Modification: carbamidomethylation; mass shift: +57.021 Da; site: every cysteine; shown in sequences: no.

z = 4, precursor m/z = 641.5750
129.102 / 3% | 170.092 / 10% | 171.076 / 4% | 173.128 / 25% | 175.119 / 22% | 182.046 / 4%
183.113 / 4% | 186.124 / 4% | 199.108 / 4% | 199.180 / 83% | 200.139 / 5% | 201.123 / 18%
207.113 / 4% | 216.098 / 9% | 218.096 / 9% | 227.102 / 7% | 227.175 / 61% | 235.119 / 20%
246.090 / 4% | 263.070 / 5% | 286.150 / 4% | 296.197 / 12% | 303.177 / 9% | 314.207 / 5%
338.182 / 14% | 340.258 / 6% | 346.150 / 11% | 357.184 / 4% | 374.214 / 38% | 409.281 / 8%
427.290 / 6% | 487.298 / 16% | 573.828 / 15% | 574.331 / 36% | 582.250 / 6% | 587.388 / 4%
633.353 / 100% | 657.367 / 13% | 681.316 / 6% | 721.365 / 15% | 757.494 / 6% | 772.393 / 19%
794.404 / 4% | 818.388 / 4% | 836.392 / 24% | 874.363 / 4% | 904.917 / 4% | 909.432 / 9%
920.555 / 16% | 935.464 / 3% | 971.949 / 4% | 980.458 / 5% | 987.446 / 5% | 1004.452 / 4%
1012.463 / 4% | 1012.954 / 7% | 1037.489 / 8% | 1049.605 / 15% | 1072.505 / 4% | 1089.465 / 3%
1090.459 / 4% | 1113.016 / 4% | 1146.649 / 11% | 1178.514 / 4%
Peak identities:
ion	m/z
y1	175.119
y2	303.177
y3	374.214
y4	487.298
y5	574.331
y6	721.365
y7	836.392
y8	935.464
y16^2+	904.917
y18^2+	1012.463
b2	227.175
b3	340.258
b4	427.290
y2-NH3	286.150
y3-NH3	357.184
y6-CH4SO	657.367
y7-CH4SO	772.393
y7-H2O	818.388
y18-CH4SO^2+	980.458
b4-H2O	409.281
a2	199.180
IS-CO internal	173.128
IS-H2O internal	183.113
IS internal	201.123
SQ internal	216.098
DM(ox) internal	263.070
LIS-H2O internal	296.197
LIS internal	314.207
Leading candidate: LLISLSQGNRDESTNVDM(ox)SLAQR
ID confidence: 0.99
PTMs: oxidation on M18 | Calculated monoisotopic mass: 2562.2708 Da | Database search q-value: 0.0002 | Organism: Homo sapiens | Order taken from the database: S6-Q7, G8-N15
Likely co-fragmented peptide: HPEYAVSVLLR/2 at m/z 642.36, with b2 235.119, y5 587.388, y7 757.494, y8 920.555, y9 1049.605, y10 1146.649

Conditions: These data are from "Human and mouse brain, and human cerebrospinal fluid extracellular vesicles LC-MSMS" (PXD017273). Species in the dataset: Homo sapiens and Mus musculus. The study develops and quality-controls protocols for separating extracellular vesicles from human and mouse brain tissue and from human cerebrospinal fluid, characterising them biophysically and by proteomics. This deposited run covers the proteome of extracellular vesicles isolated from human cerebrospinal fluid. The sample: material: cerebrospinal fluid extracellular vesicles; extract: phosphatidylserine affinity capture (MagCapture), in-gel digestion. Digestion of the proteins employed trypsin. These are HCD spectra acquired on Q Exactive HF.